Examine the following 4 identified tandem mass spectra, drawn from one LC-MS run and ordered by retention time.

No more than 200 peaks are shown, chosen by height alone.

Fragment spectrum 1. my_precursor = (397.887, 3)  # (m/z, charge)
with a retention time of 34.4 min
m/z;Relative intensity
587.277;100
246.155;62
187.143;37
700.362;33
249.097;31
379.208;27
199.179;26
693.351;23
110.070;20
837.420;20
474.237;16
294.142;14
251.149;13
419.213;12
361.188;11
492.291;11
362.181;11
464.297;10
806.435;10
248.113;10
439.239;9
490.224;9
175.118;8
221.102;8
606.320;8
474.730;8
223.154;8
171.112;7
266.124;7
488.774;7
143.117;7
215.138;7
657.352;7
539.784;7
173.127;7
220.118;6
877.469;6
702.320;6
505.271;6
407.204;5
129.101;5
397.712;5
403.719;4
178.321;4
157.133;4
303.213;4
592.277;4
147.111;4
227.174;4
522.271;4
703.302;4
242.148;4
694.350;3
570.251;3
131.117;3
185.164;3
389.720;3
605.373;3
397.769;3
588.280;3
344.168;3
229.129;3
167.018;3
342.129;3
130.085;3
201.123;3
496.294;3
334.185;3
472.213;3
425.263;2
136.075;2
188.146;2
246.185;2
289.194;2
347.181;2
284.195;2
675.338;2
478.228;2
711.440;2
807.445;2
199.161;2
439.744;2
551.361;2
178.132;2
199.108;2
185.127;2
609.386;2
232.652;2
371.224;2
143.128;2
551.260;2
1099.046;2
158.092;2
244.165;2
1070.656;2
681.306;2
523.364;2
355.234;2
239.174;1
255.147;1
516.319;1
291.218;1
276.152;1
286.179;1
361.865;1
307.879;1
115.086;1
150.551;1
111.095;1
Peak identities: 110.070 (H immonium), 158.092 (y1-NH3), 175.118 (y1), 199.179 (a2), 223.154 (int HL-CO), 227.174 (b2), 229.129 (y2-NH3), 242.148 (int LQ), 246.155 (y2), 251.149 (int HL), 266.124 (int QH), 294.142 (y5++), 342.129 (int PED), 355.234 (b3), 379.208 (int LQH), 419.213 (y7++), 464.297 (a4), 472.213 (y4-H2O), 474.237 (y8-H2O++), 474.730 (y8-NH3++), 490.224 (y4), 492.291 (b4), 539.784 (y9++), 570.251 (y5-NH3), 587.277 (y5), 588.280 (y5 M+1), 605.373 (b5), 700.362 (y6), 837.420 (y7)
Ranking:
#1 LLQHLPEDAR [0.99]
Monoisotopic mass: 1190.6408 Da; Neutral mass: 1190.639 Da

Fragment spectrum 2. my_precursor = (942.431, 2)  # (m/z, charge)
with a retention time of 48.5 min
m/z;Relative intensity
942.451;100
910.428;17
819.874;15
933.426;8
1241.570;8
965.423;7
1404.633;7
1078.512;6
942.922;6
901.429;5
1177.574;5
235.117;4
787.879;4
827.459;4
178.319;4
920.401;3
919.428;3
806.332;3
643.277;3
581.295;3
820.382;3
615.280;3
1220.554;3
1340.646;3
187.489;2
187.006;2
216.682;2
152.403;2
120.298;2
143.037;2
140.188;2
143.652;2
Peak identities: 235.117 (int PH), 615.280 (a6), 643.277 (b6), 787.879 (y13-CH4SO++), 806.332 (b7), 819.874 (y13++), 820.382 (y13++ M+1), 901.429 (y8-CH4SO), 910.428 (parent-CH4SO++), 919.428 (b8), 933.426 (parent-H2O++), 965.423 (y8), 1078.512 (y9), 1177.574 (y10-CH4SO), 1220.554 (b11), 1241.570 (y10), 1404.633 (y11)
Ranking:
#1 SGTPHYYLTAEINM(ox)DR [0.90]
Monoisotopic mass: 1882.8520 Da; Neutral mass: 1882.847 Da

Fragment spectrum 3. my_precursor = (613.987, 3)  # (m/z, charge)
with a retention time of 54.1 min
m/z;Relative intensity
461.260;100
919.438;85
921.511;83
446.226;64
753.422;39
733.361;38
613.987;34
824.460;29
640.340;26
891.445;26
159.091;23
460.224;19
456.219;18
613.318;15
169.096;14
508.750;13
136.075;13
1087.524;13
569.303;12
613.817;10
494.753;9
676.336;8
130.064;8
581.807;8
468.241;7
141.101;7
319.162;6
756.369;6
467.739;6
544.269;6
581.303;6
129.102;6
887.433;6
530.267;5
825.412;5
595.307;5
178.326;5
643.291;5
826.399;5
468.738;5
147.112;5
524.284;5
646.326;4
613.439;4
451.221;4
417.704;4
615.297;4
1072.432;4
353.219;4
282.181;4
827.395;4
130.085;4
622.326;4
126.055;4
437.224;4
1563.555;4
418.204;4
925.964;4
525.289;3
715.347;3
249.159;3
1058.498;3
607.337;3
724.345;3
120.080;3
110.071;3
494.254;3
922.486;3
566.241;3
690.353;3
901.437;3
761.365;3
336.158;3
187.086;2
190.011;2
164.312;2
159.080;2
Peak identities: 110.071 (H immonium), 129.102 (y1-H2O), 130.085 (y1-NH3), 136.075 (Y immonium), 141.101 (int PA-CO), 147.112 (y1), 159.091 (W immonium), 169.096 (int PA), 249.159 (a2), 282.181 (int PAL), 319.162 (y3), 353.219 (int PALA), 451.221 (b7-H2O++), 456.219 (y4), 460.224 (b7++), 461.260 (y9++), 508.750 (b8++), 544.269 (b9++), 569.303 (y5), 613.987 (parent+++), 622.326 (y6-H2O), 640.340 (y6), 676.336 (b5), 715.347 (b6-H2O), 733.361 (b6), 753.422 (y7), 824.460 (y8), 891.445 (a7), 901.437 (b7-H2O), 919.438 (b7), 921.511 (y9), 1087.524 (b9)
Ranking:
#1 YLRQDGWPALAIHGDK [0.99]
Monoisotopic mass: 1838.9428 Da; Neutral mass: 1838.939 Da

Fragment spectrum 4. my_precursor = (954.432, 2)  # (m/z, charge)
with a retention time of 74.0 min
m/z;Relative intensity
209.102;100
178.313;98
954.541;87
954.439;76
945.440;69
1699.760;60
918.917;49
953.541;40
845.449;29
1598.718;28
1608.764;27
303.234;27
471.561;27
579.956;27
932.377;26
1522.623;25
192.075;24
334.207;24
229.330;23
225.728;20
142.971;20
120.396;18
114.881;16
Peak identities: 209.102 (b2), 845.449 (y6), 918.917 (y14++), 932.377 (b8), 945.440 (parent-H2O++), 954.439 (parent++), 1598.718 (y12), 1699.760 (y13)
Ranking:
#1 AHTEESNYMFQYFLK [0.90]
Monoisotopic mass: 1906.8560 Da; Neutral mass: 1906.849 Da

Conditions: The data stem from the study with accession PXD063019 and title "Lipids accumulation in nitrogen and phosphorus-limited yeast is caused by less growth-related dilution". Species listed for the study: Yarrowia lipolytica and Rhodotorula toruloides. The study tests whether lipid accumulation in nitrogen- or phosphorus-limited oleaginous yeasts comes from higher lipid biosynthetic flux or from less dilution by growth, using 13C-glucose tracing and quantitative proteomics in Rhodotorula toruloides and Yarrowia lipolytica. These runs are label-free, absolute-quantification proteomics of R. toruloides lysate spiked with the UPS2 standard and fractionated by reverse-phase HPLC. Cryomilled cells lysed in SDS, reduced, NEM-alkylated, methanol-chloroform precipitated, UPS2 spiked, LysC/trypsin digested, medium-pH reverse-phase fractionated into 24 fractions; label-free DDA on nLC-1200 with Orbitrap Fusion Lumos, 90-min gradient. Proteins were digested with trypsin. Fragmentation = HCD.